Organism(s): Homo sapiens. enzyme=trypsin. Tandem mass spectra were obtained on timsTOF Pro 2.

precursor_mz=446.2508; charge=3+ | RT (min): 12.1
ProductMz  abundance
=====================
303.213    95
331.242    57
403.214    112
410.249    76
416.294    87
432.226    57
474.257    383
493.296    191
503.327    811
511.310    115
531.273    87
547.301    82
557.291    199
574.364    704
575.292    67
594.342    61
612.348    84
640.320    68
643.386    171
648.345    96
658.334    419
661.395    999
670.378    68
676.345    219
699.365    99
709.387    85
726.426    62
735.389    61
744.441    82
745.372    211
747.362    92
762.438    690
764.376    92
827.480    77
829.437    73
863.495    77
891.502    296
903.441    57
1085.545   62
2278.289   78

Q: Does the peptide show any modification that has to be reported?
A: Yes. On the peptide: oxidation on M3.

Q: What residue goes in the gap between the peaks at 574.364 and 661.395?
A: The step is 87.031; serine (S) has residue mass 87.032 and matches it.

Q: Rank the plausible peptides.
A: RVM(ox)ATTSASLKR (prob. 0.99)

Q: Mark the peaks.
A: y2 = 303.213, b3 = 403.214, b4-64 = 410.249, y3 = 416.294, b4 = 474.257, y4 = 503.327, a5 = 547.301, b5-18 = 557.291, y5 = 574.364, b5 = 575.292, y6-18 = 643.386, a6 = 648.345, b6-18 = 658.334, y6 = 661.395, b6 = 676.345, y7-18 = 744.441, b7-18 = 745.372, y7 = 762.438, y8 = 863.495, b9-18 = 903.441

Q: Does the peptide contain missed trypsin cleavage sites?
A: It contains 2, located after R1 and K11.